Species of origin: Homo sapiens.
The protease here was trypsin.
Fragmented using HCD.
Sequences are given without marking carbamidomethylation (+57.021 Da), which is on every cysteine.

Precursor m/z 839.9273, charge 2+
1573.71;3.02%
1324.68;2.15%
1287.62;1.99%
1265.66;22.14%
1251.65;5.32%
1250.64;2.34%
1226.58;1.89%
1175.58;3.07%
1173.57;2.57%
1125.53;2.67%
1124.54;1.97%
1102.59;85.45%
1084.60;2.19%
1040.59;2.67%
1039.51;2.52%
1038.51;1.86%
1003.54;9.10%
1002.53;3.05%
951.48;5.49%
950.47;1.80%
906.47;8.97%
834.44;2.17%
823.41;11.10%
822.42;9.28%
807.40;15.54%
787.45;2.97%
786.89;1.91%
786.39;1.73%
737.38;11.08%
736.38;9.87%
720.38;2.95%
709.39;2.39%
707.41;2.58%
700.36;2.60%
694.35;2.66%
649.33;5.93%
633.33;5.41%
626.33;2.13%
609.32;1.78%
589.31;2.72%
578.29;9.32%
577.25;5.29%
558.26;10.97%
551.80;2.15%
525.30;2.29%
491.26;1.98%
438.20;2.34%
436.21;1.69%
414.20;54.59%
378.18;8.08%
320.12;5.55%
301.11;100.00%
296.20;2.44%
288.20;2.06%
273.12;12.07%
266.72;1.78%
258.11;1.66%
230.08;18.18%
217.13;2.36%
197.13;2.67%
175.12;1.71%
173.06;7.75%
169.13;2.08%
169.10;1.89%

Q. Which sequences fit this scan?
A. [+43.0058]-ADALYPVVSAASICAK [high, 99%]

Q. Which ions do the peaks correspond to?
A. 301.11: b(3); 1102.59: y(11); 414.20: b(4); 1265.66: y(12); 230.08: b(2); 807.40: y(8); 273.12: a(3); 578.29: y(5); 906.47: y(9); 378.18: y(3); 649.33: y(6); 633.33: y(12)(2+); 577.25: b(5); 720.38: y(7); 197.13: int. PV; 296.20: int. PVV; 525.30: int. PVVSAA; 1084.60: y(11)-H2O; 551.80: y(11)(2+); 169.13: int. PV-CO; 491.26: y(4)

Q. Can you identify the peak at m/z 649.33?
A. m/z 649.33 represents y(6), namely the last 6 residues (ASICAK), charge 1+.

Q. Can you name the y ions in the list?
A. y3, y4, y5, y6, y7, y8, y9, y11 and y12.

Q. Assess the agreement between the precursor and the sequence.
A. Calculated m/z: 839.9271; error: +0.3 ppm.

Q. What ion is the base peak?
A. What appears at m/z 301.11 is b(3), namely the first 3 residues (ADA), charge 1+.